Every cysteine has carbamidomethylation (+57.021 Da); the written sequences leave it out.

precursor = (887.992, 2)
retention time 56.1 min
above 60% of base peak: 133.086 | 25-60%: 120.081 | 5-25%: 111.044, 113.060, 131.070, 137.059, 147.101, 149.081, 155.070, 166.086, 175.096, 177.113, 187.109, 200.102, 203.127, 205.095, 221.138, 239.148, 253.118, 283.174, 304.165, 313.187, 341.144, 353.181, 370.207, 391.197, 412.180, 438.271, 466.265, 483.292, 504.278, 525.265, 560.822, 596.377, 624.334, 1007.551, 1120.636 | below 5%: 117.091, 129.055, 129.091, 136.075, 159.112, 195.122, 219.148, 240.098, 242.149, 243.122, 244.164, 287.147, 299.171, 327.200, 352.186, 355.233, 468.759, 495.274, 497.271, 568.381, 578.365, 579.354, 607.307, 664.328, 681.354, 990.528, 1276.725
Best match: QAIGLLPENALVGFVSF
Estimated probability: 99%
PTMs: none | Formula: C84H131N19O23 | Calculated monoisotopic mass: 1773.9665 Da | Matched intensity: 41% | Cleavages seen: 11 of 16 | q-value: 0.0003 | Cleavage: one end was not made by the enzyme
Annotated peaks: y1+ 166.086; y2+ 253.118; y3+ 352.186; b2+ 200.102; b3+ 313.187; b4+ 370.207; b5+ 483.292; b6+ 596.377; b10+ 1007.551; b11+ 1120.636; b13+ 1276.725; b4-NH3+ 353.181; b5-NH3+ 466.265; b6-H2O+ 578.365; b6-NH3+ 579.354; b10-NH3+ 990.528; a6+ 568.381; internal AIG 242.149; internal NAL 299.171; internal VGF 304.165; internal PEN 341.144; internal AIGL 355.233; internal GFVS 391.197; internal PENA 412.180; internal PENAL 525.265; internal PENALV 624.334; immonium F 120.081

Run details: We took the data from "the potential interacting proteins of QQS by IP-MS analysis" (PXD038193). Species: Arabidopsis thaliana. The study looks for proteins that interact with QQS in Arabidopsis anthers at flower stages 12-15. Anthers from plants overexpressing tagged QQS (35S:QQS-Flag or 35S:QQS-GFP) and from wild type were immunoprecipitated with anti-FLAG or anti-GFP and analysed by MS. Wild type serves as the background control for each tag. Sample details: material: anthers; time: flower stage 12-15; genotype: wild type; extract: anti-FLAG immunoprecipitation. Digestion enzyme: trypsin. Instrument: LTQ (fragmentation by HCD).